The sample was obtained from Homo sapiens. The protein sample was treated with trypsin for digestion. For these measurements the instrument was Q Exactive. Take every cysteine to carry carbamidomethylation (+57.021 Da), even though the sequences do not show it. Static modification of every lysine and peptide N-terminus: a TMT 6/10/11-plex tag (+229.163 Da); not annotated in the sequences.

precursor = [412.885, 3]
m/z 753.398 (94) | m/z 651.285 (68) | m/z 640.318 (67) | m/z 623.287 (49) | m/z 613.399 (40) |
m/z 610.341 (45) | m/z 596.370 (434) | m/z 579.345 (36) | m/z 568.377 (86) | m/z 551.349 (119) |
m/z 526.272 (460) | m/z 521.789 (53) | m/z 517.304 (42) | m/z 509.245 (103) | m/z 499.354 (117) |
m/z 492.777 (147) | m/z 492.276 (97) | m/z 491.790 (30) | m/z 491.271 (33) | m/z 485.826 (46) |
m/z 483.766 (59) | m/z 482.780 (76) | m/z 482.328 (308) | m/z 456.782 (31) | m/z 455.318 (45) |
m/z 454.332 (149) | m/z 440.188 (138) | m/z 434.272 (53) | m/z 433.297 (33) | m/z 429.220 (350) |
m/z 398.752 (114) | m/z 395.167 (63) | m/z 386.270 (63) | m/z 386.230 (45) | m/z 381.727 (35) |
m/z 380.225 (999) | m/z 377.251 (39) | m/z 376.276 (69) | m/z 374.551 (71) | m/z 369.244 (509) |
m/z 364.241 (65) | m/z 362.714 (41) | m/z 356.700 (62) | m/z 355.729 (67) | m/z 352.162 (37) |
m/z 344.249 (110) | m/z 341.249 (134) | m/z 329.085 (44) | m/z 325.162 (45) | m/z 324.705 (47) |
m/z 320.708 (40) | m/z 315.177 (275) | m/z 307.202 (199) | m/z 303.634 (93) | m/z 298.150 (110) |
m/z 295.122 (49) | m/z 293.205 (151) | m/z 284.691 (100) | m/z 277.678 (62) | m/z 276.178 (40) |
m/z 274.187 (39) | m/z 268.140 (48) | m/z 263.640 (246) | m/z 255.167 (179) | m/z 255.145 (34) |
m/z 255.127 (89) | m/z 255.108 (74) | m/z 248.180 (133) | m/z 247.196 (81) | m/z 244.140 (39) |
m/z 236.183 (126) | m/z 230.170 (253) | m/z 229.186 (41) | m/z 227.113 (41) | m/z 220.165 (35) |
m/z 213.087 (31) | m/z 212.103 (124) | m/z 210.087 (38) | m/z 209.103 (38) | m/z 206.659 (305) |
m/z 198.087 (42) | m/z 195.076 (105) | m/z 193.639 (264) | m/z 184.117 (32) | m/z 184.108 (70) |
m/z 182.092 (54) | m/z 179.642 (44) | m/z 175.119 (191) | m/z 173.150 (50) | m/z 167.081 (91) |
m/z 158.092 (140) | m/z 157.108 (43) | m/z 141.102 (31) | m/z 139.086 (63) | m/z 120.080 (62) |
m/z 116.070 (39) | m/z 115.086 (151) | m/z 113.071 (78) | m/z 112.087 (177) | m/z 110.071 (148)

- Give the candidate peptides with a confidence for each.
    RLNPNAS(+79.97)R | 99%

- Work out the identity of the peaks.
    112.087 imm(R-NH3)
  157.108 y1-H2O
  158.092 y1-NH3
  175.119 y1
  184.108 int. NP-CO
  193.639 b1 2+
  212.103 int. NP
  230.170 whole tag
  244.140 y2-H3PO4
  263.640 y5-H3PO4 2+
  307.202 b3 2+
  315.177 y3-H3PO4
  355.729 b4 2+
  380.225 precursor-H3PO4 3+
  386.270 b1
  429.220 y4-H3PO4
  482.328 b2-NH3
  482.780 b7-H3PO4 2+
  499.354 b2
  526.272 y5-H3PO4
  596.370 b3-NH3
  613.399 b3
  640.318 y6-H3PO4
  753.398 y7-H3PO4

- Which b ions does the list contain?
  b1, b2, b3 and b4.

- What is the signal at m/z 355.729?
  The peak at m/z 355.729 is the ion b4 2+, which here means the first 4 residues (RLNP), charge 2+.

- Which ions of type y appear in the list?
  y1.